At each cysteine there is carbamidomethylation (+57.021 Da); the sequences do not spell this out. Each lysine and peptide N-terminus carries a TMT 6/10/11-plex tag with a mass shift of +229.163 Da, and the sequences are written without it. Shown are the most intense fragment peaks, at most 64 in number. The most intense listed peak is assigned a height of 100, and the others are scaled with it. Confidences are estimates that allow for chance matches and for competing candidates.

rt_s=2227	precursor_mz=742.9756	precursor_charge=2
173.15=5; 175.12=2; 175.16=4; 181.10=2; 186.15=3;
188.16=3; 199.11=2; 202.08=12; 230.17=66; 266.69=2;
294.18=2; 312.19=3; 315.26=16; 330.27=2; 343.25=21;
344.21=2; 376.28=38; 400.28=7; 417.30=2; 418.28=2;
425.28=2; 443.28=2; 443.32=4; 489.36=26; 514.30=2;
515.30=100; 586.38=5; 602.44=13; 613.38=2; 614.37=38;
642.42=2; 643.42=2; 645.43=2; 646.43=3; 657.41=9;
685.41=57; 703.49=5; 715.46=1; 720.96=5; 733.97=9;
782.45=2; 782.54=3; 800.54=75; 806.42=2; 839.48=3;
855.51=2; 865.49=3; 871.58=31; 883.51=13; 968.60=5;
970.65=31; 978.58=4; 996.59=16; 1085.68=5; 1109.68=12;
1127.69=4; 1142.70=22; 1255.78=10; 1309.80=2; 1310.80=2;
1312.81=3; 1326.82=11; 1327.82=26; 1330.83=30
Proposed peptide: LGDVAPTILK 0.99
Modifications: only the fixed ones
Formula: C63[13C]8H123N13[15N]2O18
Calculated mass: 1483.9380 Da
Precursor mass error: -0.9 ppm
Matched intensity: 80%
Cleavages seen: 9 of 9
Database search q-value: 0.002
Order not shown by the fragments: none
Ion assignments:
| m/z | ion |
|---|---|
| 376.28 | y1 |
| 489.36 | y2 |
| 602.44 | y3 |
| 703.49 | y4 |
| 800.54 | y5 |
| 871.58 | y6 |
| 970.65 | y7 |
| 1085.68 | y8 |
| 1142.70 | y9 |
| 343.25 | b1 |
| 400.28 | b2 |
| 515.30 | b3 |
| 614.37 | b4 |
| 685.41 | b5 |
| 883.51 | b7 |
| 996.59 | b8 |
| 1109.68 | b9 |
| 782.54 | y5-H2O |
| 865.49 | b7-H2O |
| 978.58 | b8-H2O |
| 315.26 | a1 |
| 586.38 | a4 |
| 657.41 | a5 |
| 855.51 | a7 |
| 968.60 | a8 |
| 733.97 | precursor-H2O++ |
| 181.10 | internal PT-H2O |
| 199.11 | internal PT |
| 294.18 | internal PTI-H2O |
| 312.19 | internal PTI |
| 425.28 | internal PTIL |
| 230.17 | intact tag |

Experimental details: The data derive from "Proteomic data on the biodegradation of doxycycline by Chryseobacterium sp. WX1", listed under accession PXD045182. Origin (species): Chryseobacterium sp. P567. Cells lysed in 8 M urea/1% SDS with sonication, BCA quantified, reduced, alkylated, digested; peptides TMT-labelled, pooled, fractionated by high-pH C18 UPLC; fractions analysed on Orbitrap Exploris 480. Experimental condition: strain: WX1; material: cells; time: 24 h; medium: doxycycline degradation medium. The proteins underwent trypsin digestion. Setup: Orbitrap Exploris 480, HCD.